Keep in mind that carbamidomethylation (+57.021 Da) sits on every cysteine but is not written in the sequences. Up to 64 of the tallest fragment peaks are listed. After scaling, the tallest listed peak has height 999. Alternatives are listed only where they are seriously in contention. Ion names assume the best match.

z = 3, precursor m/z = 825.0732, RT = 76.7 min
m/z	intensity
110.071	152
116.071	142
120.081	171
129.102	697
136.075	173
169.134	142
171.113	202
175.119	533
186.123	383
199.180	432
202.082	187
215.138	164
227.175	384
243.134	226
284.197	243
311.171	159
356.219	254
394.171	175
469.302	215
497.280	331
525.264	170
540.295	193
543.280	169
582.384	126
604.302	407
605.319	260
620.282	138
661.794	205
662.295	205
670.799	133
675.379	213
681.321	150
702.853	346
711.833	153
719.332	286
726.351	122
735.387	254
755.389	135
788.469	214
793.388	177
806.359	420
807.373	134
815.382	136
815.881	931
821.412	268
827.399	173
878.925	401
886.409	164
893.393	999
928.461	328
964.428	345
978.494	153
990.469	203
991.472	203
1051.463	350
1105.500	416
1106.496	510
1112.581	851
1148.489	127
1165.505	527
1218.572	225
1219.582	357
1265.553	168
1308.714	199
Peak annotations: y1 (175.119), y6 (604.302), y7 (719.332), y8 (806.359), y9 (893.393), y10 (964.428), y11 (1051.463), y12 (1165.505), y14++ (681.321), b2 (227.175), b3 (356.219), b4 (469.302), b5 (582.384), b10 (1112.581), b11++ (605.319), b12 (1308.714), b14++ (755.389), y12-NH3 (1148.489), a2 (199.180), internal PVN (311.171)
What it could be: {"ILELLKDDGDPVNSASSDSGAVDR": 0.99}
Chemical formula: C102H169N29O42
Error: -0.1 ppm
Explained intensity: 40%
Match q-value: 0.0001
Source protein: anthranilate synthase (MARPO_0025s0009, A0A2R6XB18)
Protein positions: 109-132
Organism: Marchantia polymorpha
Residues the ladder does not order: K6-D10, S19-D23

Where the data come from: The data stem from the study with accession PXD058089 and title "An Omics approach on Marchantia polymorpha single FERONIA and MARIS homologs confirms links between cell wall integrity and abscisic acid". Organism: Marchantia polymorpha. Sample conditions: run type: fraction series; material: thallus with rhizoids; pooled conditions: Tak-1, Tak-2, Mpfer-1, Mpmri-1; extract: strong cation exchange fractionation; fraction: SCX fraction 7. Peptides were generated by digestion with trypsin. The peptide ions were fragmented by HCD; the mass spectrometer was Q Exactive Plus.